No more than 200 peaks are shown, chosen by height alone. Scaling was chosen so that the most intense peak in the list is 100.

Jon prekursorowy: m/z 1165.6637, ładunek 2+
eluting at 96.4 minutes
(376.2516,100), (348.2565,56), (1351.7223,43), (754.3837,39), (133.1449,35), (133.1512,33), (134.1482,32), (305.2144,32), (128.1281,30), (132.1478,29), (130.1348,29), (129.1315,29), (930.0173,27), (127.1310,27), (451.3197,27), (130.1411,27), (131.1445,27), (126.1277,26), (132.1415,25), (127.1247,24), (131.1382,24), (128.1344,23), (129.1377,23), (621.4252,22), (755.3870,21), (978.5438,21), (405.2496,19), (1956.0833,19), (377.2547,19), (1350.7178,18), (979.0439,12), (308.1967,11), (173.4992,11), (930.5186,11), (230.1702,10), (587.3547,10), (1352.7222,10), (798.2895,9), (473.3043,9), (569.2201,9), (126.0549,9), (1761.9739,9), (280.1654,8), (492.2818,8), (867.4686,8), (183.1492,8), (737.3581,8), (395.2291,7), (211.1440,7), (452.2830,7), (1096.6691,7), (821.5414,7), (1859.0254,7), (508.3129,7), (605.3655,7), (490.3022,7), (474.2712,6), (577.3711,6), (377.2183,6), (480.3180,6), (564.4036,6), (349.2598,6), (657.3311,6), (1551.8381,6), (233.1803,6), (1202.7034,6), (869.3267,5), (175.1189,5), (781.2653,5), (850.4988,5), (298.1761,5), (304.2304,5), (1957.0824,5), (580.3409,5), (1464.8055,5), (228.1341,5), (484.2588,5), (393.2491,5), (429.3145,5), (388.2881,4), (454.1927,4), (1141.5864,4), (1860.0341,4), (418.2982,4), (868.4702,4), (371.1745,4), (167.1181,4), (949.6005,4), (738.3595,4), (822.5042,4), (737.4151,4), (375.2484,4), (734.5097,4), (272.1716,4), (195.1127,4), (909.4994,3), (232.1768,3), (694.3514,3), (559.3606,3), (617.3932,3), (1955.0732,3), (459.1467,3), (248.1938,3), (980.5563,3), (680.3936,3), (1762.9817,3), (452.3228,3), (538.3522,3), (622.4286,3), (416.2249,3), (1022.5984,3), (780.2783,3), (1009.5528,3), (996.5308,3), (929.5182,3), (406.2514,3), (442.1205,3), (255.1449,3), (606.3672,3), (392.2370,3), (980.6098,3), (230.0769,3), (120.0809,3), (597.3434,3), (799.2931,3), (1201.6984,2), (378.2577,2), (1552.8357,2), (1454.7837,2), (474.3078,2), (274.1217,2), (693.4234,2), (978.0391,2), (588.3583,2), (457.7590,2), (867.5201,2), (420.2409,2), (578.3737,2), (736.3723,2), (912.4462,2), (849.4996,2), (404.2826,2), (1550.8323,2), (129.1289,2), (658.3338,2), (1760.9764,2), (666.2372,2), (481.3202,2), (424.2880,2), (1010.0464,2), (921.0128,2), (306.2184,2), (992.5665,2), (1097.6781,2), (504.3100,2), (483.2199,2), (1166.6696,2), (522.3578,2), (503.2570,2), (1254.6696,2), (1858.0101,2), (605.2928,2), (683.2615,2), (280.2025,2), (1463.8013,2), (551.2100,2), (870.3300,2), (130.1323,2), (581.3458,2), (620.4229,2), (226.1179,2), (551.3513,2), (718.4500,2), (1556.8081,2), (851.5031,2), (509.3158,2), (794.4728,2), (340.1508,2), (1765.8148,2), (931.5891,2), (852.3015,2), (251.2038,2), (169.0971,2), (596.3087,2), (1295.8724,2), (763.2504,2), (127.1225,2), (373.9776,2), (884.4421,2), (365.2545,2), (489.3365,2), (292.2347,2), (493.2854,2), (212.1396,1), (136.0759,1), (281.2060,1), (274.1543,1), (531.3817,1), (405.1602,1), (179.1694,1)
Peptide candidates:
- (tmtpro)-APPPLSLPLC(cam)ILPPGSGSPR	0.99
Formula: C100[13C]7H177N25[15N]2O28S; Calculated mass: 2329.3153 Da; Mass error: -1.0 ppm; Backbone bonds with an ion: 14 of 19; Measured neutral mass: 2329.313 Da; Order not fixed by the main ion series: P4-L5, P8-C10, P14-G15, G17-S18
Fragment matches: 376.25 is b(1), 348.26 is a(1), 754.38 is y(8), 133.14 is reporter, 133.15 is reporter, 134.15 is reporter, 305.21 is intact tag, 128.13 is reporter, 132.15 is reporter, 130.13 is reporter, 129.13 is reporter, 127.13 is reporter, 130.14 is reporter, 131.14 is reporter, 126.13 is reporter, 132.14 is reporter, 127.12 is reporter, 131.14 is reporter, 128.13 is reporter, 129.14 is reporter, 755.39 is y(8) 13C, 405.25 is internal PPPL, 377.25 is b(1) 13C, 1350.72 is y(13), 308.20 is internal PPL, 473.30 is b(2), 280.17 is internal PLS-H2O, 492.28 is internal PPPLS, 867.47 is y(9), 737.36 is y(8)-NH3, 395.23 is internal PPLS, 508.31 is internal PPLSL, 605.37 is internal PPPLSL, 349.26 is a(1) 13C, 657.33 is y(7), 175.12 is y(1), 298.18 is internal PLS, 484.26 is internal LPLC(cam), 868.47 is y(9) 13C, 371.17 is internal PLC(cam), 738.36 is y(8)-NH3 13C, 272.17 is y(2), 1955.07 is y(19), 980.56 is y(10), 416.22 is y(4), 929.52 is y(18)++, 406.25 is internal PPPL 13C, 255.14 is y(2)-NH3, 606.37 is internal PPPLSL 13C, 980.61 is b(7), 597.34 is internal PLC(cam)IL, 378.26 is b(1) 13C2, 474.31 is b(2) 13C, 978.04 is y(19)++, 867.52 is b(6), 736.37 is y(8)-H2O, 1550.83 is y(15), 129.13 is reporter, 658.33 is y(7) 13C, 1760.98 is y(17), 306.22 is intact tag 13C, 483.22 is internal PPGSGS, 503.26 is y(5), 1858.01 is y(18), 1463.80 is y(14), 130.13 is reporter, 509.32 is internal PPLSL 13C, 127.12 is reporter, 493.29 is internal PPPLS 13C

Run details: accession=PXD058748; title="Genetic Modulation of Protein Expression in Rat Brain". The biological source of the sample is Rattus norvegicus. The digesting enzyme was trypsin. Acquisition: HCD on Orbitrap Fusion.